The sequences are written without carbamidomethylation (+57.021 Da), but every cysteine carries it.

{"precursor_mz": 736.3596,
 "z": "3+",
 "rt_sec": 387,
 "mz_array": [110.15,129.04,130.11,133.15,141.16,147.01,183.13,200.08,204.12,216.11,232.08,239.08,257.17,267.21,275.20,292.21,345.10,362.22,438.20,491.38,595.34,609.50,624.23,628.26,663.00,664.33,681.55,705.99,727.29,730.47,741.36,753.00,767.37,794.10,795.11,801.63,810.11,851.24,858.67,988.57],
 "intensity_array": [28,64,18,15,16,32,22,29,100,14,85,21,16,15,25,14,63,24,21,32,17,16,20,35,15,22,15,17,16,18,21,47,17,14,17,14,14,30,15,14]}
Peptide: CALGWDHQEKLQLHESQK
Chance of being right: 99%
Elemental formula: C95H147N29O30S; Error: -0.9 ppm; Bond coverage: 9 of 17; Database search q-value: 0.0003; Stretches of unproven order: C1-A2, G4-D6, H7-Q12
Ions assigned: 110.15 = H immonium, 129.04 = y1-H2O, 147.01 = y1, 204.12 = a2, 232.08 = b2, 257.17 = y2-H2O, 275.20 = y2, 345.10 = b3, 362.22 = y3, 491.38 = y4, 628.26 = y5, 730.47 = precursor-H2O+++, 741.36 = y6, 753.00 = y12++, 801.63 = y13-H2O++, 988.57 = y16++

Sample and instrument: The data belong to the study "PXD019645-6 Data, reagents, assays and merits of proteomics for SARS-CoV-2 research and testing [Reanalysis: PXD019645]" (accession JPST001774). The data also support Vero E6 genome annotation and spectral libraries for DIA and PRM assays of viral proteins. The protease used was trypsin. Instrument | Orbitrap Fusion Lumos. Low-resolution MS/MS; allow 0.5 m/z on fragment masses.